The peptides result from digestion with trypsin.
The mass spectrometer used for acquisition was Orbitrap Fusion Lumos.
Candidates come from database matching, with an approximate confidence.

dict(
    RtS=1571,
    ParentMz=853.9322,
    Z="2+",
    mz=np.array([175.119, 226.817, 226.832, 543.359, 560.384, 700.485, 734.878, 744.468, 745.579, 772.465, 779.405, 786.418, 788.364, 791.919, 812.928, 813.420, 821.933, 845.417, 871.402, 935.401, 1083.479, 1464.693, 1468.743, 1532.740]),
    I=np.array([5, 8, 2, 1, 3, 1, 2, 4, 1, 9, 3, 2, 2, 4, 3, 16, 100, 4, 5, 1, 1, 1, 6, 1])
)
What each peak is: 175.12 [y(1)], 788.36 [y(7)], 935.40 [y(8)], 560.38 [b(2)], 772.47 [b(4)], 1532.74 [b(11)], 871.40 [y(8)-CH4SO], 1083.48 [y(10)-CH4SO], 543.36 [b(2)-NH3], 1468.74 [b(11)-CH4SO], 744.47 [a(4)], 821.93 [precursor-CH4SO^2+], 845.42 [precursor-NH3^2+]
Peptide call: [+304.2071]-VRPDM[+15.9949]AQNNADR
Confidence: 0.90
Modifications: a TMTpro tag on the N-terminus and oxidation on M5
Calculated mass: 1705.8491 Da
Mass error: +0.5 ppm
Matched intensity: 76%
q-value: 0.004
Neutral mass: 1705.850 Da